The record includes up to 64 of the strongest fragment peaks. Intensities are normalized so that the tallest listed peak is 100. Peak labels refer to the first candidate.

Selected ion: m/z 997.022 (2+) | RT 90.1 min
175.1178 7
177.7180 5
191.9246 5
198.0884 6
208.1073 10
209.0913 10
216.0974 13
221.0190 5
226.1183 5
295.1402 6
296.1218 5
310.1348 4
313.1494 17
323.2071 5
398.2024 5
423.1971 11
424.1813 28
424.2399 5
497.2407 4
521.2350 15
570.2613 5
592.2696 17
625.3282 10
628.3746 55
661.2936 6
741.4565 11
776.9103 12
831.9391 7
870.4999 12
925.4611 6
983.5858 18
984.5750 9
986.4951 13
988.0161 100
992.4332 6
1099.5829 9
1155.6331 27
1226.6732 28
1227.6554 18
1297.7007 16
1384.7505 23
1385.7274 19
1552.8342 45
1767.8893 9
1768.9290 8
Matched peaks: 175.1178 y1+, 198.0884 SQ-H2O internal, 208.1073 b2-H2O+, 209.0913 b2-NH3+, 216.0974 SQ internal, 226.1183 b2+, 295.1402 b3-H2O+, 296.1218 b3-NH3+, 313.1494 b3+, 398.2024 PASAA internal, 423.1971 b4-H2O+, 424.1813 b4-NH3+, 521.2350 b5-NH3+, 592.2696 b6-NH3+, 628.3746 y6+, 741.4565 y7+, 776.9103 y16++, 831.9391 y17-H2O++, 870.4999 y8+, 983.5858 y9+, 988.0161 precursor-H2O++, 992.4332 b11-H2O+, 1155.6331 y11+, 1226.6732 y12+, 1297.7007 y13+, 1384.7505 y14+, 1552.8342 y16+, 1767.8893 y18+
Hits: {"QPSQPASAAGDIEIPVTGVR": "99%"}
PTMs: none; Theoretical neutral mass: 1992.0276 Da; Share of listed intensity explained: 80%; Bond coverage: 12 of 19; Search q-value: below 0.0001; Protein's organism: Bacillus atrophaeus; Neutral mass: 1992.029 Da

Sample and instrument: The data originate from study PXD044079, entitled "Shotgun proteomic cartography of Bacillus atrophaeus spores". Organism(s): Bacillus atrophaeus ATCC 9372. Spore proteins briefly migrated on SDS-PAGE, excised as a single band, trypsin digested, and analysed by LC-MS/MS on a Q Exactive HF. Conditions of this sample: strain: ATCC 9372; material: spores; extract: SDS-PAGE single band, trypsin digest. The peptides come from proteins digested with trypsin. MS/MS acquired on Q Exactive HF.